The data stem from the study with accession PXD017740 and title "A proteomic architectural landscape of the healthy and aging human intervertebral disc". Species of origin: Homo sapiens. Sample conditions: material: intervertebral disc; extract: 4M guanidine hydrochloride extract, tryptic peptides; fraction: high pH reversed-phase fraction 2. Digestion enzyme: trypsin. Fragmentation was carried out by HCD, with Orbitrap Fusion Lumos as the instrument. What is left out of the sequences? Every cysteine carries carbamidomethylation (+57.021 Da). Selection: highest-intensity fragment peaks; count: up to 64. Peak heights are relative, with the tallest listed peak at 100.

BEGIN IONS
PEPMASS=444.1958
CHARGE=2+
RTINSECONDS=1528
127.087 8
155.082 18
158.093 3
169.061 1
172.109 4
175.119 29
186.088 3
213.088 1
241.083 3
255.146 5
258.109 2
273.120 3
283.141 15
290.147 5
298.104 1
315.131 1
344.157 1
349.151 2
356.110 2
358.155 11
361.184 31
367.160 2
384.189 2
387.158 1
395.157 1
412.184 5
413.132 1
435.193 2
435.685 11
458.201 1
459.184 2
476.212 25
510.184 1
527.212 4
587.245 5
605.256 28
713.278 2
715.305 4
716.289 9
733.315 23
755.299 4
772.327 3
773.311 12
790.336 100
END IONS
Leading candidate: PGQEDADR - very strong
Modified residues: none
Chemical formula: C34H54N12O16
Calculated mass: 886.3781 Da
Mass error: -1.2 ppm
Explained intensity: 95%
Organism: Homo sapiens
Precursor neutral mass: 886.377 Da
Specificity: one end was not made by the enzyme
Peak annotations: 790.336 (y_7) | 361.184 (y_3) | 175.119 (y_1) | 605.256 (y_5) | 476.212 (y_4) | 733.315 (y_6) | 155.082 (b_2) | 283.141 (b_3) | 773.311 (y_7-17) | 435.685 (precursor-17^2) | 358.155 (y_6-18^2) | 716.289 (y_6-17) | 127.087 (a_2) | 255.146 (a_3) | 587.245 (y_5-18) | 412.184 (b_4) | 290.147 (y_2) | 527.212 (b_5) | 715.305 (y_6-18) | 186.088 (internal-GQ) | 273.120 (y_2-17) | 772.327 (y_7-18) | 158.093 (y_1-17) | 435.193 (precursor-18^2) | 713.278 (b_7) | 367.160 (y_6^2) | 384.189 (a_4) | 459.184 (y_4-17) | 258.109 (internal-QE) | 315.131 (internal-GQE) | 344.157 (y_3-17) | 458.201 (y_4-18) | 510.184 (b_5-17) | 395.157 (b_4-17) | 387.158 (y_7-17^2)